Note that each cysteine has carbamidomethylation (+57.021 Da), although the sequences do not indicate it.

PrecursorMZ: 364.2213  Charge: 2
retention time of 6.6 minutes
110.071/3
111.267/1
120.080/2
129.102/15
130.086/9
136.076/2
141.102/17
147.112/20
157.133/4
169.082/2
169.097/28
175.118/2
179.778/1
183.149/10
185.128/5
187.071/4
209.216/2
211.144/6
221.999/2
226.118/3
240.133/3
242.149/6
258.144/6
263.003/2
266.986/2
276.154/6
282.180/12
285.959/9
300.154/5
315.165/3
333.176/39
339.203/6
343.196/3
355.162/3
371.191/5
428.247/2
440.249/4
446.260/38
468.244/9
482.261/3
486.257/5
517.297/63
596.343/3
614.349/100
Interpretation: LPALGEK [very strong, 99%]
Modifications: none; Elemental formula: C33H58N8O10; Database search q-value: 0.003; Observed mass: 726.428 Da
Labelled peaks: 129.102: y1-H2O | 130.086: y1-NH3 | 141.102: int. PA-CO | 147.112: y1 | 157.133: int. AL-CO | 169.097: int. PA | 183.149: a2 | 185.128: int. AL | 187.071: int. GE | 211.144: b2 | 242.149: int. ALG | 258.144: y2-H2O | 276.154: y2 | 282.180: b3 | 300.154: int. LGE | 315.165: y3-H2O | 333.176: y3 | 339.203: int. PALG | 371.191: int. ALGE | 428.247: y4-H2O | 446.260: y4 | 468.244: int. PALGE | 517.297: y5 | 596.343: y6-H2O | 614.349: y6

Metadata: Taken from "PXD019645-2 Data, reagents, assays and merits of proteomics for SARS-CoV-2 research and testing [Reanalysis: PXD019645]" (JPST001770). enzyme=trypsin. Tandem mass spectra were obtained on Orbitrap Fusion Lumos.